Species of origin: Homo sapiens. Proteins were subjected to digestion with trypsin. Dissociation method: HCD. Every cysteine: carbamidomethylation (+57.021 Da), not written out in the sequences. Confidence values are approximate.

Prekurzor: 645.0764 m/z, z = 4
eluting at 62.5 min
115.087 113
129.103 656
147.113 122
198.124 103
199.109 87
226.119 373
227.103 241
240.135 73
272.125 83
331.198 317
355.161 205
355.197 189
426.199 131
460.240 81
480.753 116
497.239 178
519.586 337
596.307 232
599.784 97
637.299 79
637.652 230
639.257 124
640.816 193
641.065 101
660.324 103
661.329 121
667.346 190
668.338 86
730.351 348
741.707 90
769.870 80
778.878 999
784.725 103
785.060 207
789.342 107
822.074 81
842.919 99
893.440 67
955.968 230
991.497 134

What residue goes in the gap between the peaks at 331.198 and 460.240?
A gap of 129.042 fits glutamate (E), residue mass 129.043.

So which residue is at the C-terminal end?
Lysine, written K.

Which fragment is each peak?
129.10 (y1-H2O), 147.11 (y1), 198.12 (a2), 199.11 (internal-PE-CO), 226.12 (b2), 227.10 (internal-PE), 272.13 (internal-EAA), 331.20 (y3), 355.16 (b3), 355.20 (internal-PEK), 426.20 (b4), 460.24 (y4), 480.75 (y9++), 497.24 (b5), 519.59 (y15+++), 596.31 (b6), 637.30 (y12-H2O++), 637.65 (y18+++), 640.82 (prec-NH3++++), 641.07 (prec-NH3++++ iso1), 660.32 (y6), 661.33 (y19+++), 667.35 (b7), 730.35 (y14++), 741.71 (y22+++), 769.87 (y15-H2O++), 778.88 (y15++), 784.73 (y23+++), 785.06 (y23+++ iso1), 842.92 (y16++), 893.44 (b9), 955.97 (y18++), 991.50 (y19++)

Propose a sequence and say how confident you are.
PQEAAVAPEKPPASDETKAAEEPSK
Estimated probability: 99%

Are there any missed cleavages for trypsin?
Missed cleavage count: 1; located after K18.

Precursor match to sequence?
That is an error of +6.2 ppm, since the calculated m/z is 645.0724.